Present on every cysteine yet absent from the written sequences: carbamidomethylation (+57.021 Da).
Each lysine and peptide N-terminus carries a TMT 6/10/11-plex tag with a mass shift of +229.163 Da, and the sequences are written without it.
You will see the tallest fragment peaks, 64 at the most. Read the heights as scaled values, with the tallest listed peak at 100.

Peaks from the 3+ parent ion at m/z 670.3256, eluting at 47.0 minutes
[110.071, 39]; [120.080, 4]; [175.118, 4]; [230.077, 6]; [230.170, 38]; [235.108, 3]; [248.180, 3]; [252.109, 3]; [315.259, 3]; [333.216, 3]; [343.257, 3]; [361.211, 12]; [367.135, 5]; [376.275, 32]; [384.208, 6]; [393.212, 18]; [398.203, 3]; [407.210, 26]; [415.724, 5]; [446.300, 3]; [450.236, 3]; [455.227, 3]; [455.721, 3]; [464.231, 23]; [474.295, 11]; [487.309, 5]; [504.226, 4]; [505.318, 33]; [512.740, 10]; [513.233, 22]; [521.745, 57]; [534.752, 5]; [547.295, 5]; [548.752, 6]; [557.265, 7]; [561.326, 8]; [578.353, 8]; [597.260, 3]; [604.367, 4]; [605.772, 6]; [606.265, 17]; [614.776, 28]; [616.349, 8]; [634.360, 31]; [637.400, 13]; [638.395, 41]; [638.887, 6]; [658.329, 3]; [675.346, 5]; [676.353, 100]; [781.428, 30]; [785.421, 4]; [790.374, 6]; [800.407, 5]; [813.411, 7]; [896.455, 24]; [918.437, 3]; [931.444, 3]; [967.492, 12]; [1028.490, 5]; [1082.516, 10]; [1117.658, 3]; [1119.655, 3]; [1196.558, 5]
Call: MISDHNDADFEEK (0.99)
Mods: only the fixed ones
Molecular formula: C80[13C]8H135N19[15N]2O30S
Precursor mass error: -3.2 ppm
Matched intensity: 79%
Backbone bonds with an ion: 12 of 12
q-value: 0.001
Ions assigned:
[110.071, 39] immonium H; [120.080, 4] immonium F; [175.118, 4] unknown; [230.077, 6] internal ND; [230.170, 38] whole tag; [235.108, 3] unknown; [248.180, 3] unknown; [252.109, 3] internal HN; [315.259, 3] unknown; [333.216, 3] a_1; [343.257, 3] unknown; [361.211, 12] b_1; [367.135, 5] internal DHN; [376.275, 32] y_1; [384.208, 6] unknown; [393.212, 18] unknown; [398.203, 3] b_5-H2O^2; [407.210, 26] b_5^2; [415.724, 5] unknown; [446.300, 3] a_2; [450.236, 3] unknown; [455.227, 3] b_6-H2O^2; [455.721, 3] b_6-NH3^2; [464.231, 23] b_6^2; [474.295, 11] b_2; [487.309, 5] y_2-H2O; [504.226, 4] unknown; [505.318, 33] y_2; [512.740, 10] b_7-H2O^2; [513.233, 22] b_7-NH3^2; [521.745, 57] b_7^2; [534.752, 5] unknown; [547.295, 5] unknown; [548.752, 6] b_8-NH3^2; [557.265, 7] b_8^2; [561.326, 8] b_3; [578.353, 8] unknown; [597.260, 3] unknown; [604.367, 4] unknown; [605.772, 6] b_9-H2O^2; [606.265, 17] b_9-NH3^2; [614.776, 28] b_9^2; [616.349, 8] y_3-H2O; [634.360, 31] y_3; [637.400, 13] unknown; [638.395, 41] unknown; [638.887, 6] unknown; [658.329, 3] unknown; [675.346, 5] unknown; [676.353, 100] b_4; [781.428, 30] y_4; [785.421, 4] a_5; [790.374, 6] unknown; [800.407, 5] unknown; [813.411, 7] b_5; [896.455, 24] y_5; [918.437, 3] unknown; [931.444, 3] unknown; [967.492, 12] y_6; [1028.490, 5] unknown; [1082.516, 10] y_7; [1117.658, 3] unknown; [1119.655, 3] unknown; [1196.558, 5] y_8

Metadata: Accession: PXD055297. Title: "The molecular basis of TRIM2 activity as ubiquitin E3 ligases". Species listed for the study: Homo sapiens and Mus musculus. Recorded for this sample: method: TMT isobaric labelling, high pH reversed-phase fractionation, nanoLC-MS/MS DDA; fraction: fraction 7. The digest was prepared with trypsin. Frag. method: HCD.